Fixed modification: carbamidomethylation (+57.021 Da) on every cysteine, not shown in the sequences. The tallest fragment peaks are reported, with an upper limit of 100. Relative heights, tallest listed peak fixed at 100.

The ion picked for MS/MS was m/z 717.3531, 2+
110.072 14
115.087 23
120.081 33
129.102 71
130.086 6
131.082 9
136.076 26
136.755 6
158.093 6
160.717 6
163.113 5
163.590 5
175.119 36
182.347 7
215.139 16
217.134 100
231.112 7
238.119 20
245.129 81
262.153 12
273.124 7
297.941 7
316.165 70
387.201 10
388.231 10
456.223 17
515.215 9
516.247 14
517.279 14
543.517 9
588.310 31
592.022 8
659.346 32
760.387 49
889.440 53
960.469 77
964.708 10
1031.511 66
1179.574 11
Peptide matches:
#1 GTPFAAQ(deam)TAAEAAAR (prob. 0.99)
Mods: deamidation on Q7 | Elemental formula: C61H96N18O22 | Theoretical neutral mass: 1432.6947 Da | Protein match: Small ribosomal subunit protein uS11 (rpsK, Q31L29) | Neutral mass: 1432.692 Da | Stretches of unproven order: G1-F4
Peak assignments:
120.081 F immonium
131.082 a2
158.093 y1-NH3
175.119 y1
217.134 internal-PF-CO
238.119 b3-H2O
245.129 internal-PF
316.165 internal-PFA
387.201 internal-PFAA
388.231 y4
456.223 b5-H2O
516.247 internal-PFAAQ(deam)
517.279 y5
588.310 y6
659.346 y7
760.387 y8
889.440 y9
960.469 y10
1031.511 y11

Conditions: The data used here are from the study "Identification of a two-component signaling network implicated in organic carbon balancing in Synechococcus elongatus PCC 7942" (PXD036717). Sample source (organism): Synechococcus elongatus PCC 7942 = FACHB-805. Recorded for this sample: strain: PCC 7942; material: cells; genotype: sucrose export strain (CscB-SPS); extract: streptavidin-enriched biotinylated proteins; comparison: ManS-APEX2 bait versus parent strain without fusion. The peptides come from proteins digested with trypsin. Data were collected on Q Exactive. Multiply charged fragments may be listed at their singly charged m/z, since the data were charge-deconvoluted.